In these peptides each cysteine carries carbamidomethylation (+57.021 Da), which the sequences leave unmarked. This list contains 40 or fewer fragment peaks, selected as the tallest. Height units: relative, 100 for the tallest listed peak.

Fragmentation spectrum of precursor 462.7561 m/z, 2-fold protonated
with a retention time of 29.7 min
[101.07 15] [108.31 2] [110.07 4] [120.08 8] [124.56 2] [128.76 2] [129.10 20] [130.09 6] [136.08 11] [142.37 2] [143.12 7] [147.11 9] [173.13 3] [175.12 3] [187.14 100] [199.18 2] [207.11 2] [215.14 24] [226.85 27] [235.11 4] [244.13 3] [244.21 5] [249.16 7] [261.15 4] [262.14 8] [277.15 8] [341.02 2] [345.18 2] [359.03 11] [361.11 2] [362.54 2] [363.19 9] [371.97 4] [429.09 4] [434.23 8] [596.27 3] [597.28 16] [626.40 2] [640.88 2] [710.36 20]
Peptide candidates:
* TLIYATN(deam)K (0.95)
Modifications: deamidation on N7; Molecular formula: C42H69N9O14; Error: +1.3 ppm; Explained intensity: 68%; Cleavages seen: 6 of 7; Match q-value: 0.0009; Precursor neutral mass: 923.498 Da; Residues the ladder does not order: T1-L2
Peak identities:
[101.07 15][?] [108.31 2][?] [110.07 4][?] [120.08 8][?] [124.56 2][?] [128.76 2][?] [129.10 20][y1-H2O] [130.09 6][y1-NH3] [136.08 11][imm Y] [142.37 2][?] [143.12 7][?] [147.11 9][y1] [173.13 3][?] [175.12 3][?] [187.14 100][a2] [199.18 2][?] [207.11 2][int. YA-CO] [215.14 24][b2] [226.85 27][?] [235.11 4][int. YA] [244.13 3][y2-H2O] [244.21 5][?] [249.16 7][int. IY-CO] [261.15 4][?] [262.14 8][y2] [277.15 8][int. IY] [341.02 2][?] [345.18 2][y3-H2O] [359.03 11][?] [361.11 2][?] [362.54 2][?] [363.19 9][y3] [371.97 4][?] [429.09 4][?] [434.23 8][y4] [596.27 3][?] [597.28 16][y5] [626.40 2][?] [640.88 2][?] [710.36 20][y6]

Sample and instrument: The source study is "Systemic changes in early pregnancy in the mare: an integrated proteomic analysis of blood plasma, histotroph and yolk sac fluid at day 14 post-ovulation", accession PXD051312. The sample analysed here came from Equus caballus. The sample: health: non-pregnant; time: day 14 post-ovulation. Protein cleavage by trypsin. Which fragmentation method? HCD.